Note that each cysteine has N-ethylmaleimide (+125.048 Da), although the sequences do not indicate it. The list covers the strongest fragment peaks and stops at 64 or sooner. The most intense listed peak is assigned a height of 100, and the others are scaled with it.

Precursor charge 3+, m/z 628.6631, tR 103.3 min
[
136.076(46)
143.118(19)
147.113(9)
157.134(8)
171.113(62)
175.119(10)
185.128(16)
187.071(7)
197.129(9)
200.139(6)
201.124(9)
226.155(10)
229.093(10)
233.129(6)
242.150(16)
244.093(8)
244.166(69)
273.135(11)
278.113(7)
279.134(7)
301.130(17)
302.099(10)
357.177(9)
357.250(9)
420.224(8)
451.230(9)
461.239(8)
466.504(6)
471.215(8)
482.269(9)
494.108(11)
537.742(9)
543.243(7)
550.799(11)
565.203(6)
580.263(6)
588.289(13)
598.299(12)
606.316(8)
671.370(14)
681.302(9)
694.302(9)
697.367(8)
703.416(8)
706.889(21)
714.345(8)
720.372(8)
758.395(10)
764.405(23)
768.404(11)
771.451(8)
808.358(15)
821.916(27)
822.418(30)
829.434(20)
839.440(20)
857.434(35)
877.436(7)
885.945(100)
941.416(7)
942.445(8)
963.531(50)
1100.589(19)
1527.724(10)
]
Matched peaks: 147.113 -> y1 +K | 244.166 -> y2 +P | 357.250 -> y3 +L | 703.416 -> y6 +FAQ | 963.531 -> y8 +PY | 482.269 -> y8++ | 1100.589 -> y9 +H | 550.799 -> y9++ | 671.370 -> y11++ +LQ | 706.889 -> y12++ +A | 764.405 -> y13++ +D | 821.916 -> y14++ +D | 857.434 -> y15++ +A | 885.945 -> y16++ +G | 171.113 -> b2 +LG | 242.150 -> b3 +A | 357.177 -> b4 +D | 543.243 -> b6 +DA | 1527.724 -> b14 | 226.155 -> y2-H2O | 606.316 -> y10-NH3++ | 877.436 -> y16-NH3++ | 143.118 -> a2 | 157.134 -> AL-CO internal | 185.128 -> AL internal | 187.071 -> AD internal | 244.093 -> GAD internal | 302.099 -> ADD internal | 720.372 -> PYFAQL internal | 136.076 -> Y immonium | 822.418 -> y14++ 13C
Shortlist:
1) LGADDALQHPYFAQLPK (99%)
PTMs: none; Formula: C87H130N22O25; Monoisotopic mass: 1882.9577 Da; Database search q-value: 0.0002; Order taken from the database: L7-Q8, P10-Y11, F12-Q14

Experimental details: The material is from Drosophila melanogaster. Sample conditions: strain: S2R+; material: cells; silac mix: Hakai knockdown (heavy) vs lacZ control knockdown (light), forward. enzyme=trypsin. Fragmentation by HCD; spectra measured on Q Exactive Plus.